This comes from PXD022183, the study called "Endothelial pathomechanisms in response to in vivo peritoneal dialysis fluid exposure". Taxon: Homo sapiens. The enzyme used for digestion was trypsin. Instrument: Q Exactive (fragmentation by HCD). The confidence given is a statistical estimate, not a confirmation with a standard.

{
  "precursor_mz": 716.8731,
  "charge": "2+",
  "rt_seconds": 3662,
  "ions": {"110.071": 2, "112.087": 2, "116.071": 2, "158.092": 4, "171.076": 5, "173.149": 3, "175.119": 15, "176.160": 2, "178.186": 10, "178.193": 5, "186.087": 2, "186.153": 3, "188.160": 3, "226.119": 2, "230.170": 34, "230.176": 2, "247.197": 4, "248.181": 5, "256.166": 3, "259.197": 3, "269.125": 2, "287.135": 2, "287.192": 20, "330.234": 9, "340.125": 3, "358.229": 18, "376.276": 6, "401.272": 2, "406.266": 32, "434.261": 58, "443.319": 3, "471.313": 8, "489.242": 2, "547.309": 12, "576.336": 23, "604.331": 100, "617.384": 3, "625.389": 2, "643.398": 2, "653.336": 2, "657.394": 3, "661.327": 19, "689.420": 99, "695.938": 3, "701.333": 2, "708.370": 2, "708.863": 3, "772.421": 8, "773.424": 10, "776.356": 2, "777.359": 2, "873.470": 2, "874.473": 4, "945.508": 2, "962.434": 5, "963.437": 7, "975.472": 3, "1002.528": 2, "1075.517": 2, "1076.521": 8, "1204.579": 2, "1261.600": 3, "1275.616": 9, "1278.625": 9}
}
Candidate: (tmt)-QIWDTAGQER, 70%; else (tmt)-QLWDTAGQER, 30%
These differ only by I and L, which have the same mass.
Marked peaks (top candidate): 230.170 cleaved tag | 661.327 y6 | 358.229 b1 | 175.119 y1 | 330.234 a1 | 471.313 b2 | 772.421 b4 | 962.434 y8 | 158.092 y1-NH3 | 657.394 b3 | 443.319 a2 | 287.135 y2-NH3 | 873.470 b5 | 1075.517 y9 | 776.356 y7 | 112.087 imm(R-NH3) | 489.242 y4